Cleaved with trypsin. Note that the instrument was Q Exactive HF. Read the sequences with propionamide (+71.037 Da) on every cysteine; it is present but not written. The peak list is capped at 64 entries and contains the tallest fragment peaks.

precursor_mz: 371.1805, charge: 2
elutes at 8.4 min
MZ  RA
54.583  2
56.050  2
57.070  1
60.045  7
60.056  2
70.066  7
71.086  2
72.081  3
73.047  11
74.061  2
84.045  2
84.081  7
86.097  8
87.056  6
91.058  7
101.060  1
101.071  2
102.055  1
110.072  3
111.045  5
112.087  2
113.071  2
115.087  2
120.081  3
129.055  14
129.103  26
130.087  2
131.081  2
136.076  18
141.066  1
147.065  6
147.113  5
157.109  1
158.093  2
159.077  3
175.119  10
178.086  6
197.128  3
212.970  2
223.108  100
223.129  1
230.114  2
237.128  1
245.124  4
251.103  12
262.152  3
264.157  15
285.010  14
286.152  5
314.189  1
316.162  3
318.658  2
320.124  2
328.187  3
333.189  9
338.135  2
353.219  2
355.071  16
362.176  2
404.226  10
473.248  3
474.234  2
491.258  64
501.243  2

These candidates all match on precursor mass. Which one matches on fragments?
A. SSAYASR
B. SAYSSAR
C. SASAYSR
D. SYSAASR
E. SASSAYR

Answer: D, SYSAASR.

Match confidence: near certain, 99%
Peak identities: 60.045 a1, 112.087 R-NH3 immonium, 131.081 SA-CO internal, 136.076 Y immonium, 141.066 SA-H2O internal, 157.109 y1-H2O, 158.093 y1-NH3, 159.077 SA internal, 175.119 y1, 223.108 a2, 230.114 SAA internal, 237.128 y5-H2O++, 245.124 y2-NH3, 251.103 b2, 262.152 y2, 316.162 y3-NH3, 318.658 y6-H2O++, 320.124 b3-H2O, 333.189 y3, 338.135 b3, 362.176 p-H2O++, 404.226 y4, 473.248 y5-H2O, 474.234 y5-NH3, 491.258 y5